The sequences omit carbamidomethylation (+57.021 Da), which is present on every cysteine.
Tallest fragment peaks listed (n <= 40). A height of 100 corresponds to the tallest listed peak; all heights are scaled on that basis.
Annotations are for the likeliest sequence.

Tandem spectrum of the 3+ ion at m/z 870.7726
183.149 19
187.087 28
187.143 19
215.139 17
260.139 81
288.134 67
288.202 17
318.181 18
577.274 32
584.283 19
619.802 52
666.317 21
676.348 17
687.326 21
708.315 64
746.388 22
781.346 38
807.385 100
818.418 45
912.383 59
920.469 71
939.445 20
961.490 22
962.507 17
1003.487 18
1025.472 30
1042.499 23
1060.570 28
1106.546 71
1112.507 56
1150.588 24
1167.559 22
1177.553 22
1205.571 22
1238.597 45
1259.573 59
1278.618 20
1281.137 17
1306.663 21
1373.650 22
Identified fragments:
m/z 807.385: y6
m/z 1106.546: y8
m/z 920.469: y7
m/z 708.315: y5
m/z 577.274: y4
m/z 1025.472: b9-NH3
m/z 1042.499: b9
m/z 1205.571: b10
m/z 1373.650: b12-H2O
m/z 687.326: b12-H2O++
m/z 1306.663: y10
m/z 288.202: y2
Peptide: AVQELDEKEYVSLWLVMCEIR (90%)
Mods: only the fixed ones
Molecular formula: C116H184N28O36S2
Calculated mass: 2609.2869 Da
Precursor error: +3.5 ppm
Organism: Nasonia vitripennis
Neutral mass: 2609.296 Da
Residues the ladder does not order: A1-E9, S12-L13, C18-E19, I20-R21

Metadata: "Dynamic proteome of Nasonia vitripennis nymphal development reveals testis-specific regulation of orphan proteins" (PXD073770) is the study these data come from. Source organism: Nasonia vitripennis. The enzyme used for digestion was trypsin. Run on Q Exactive HF.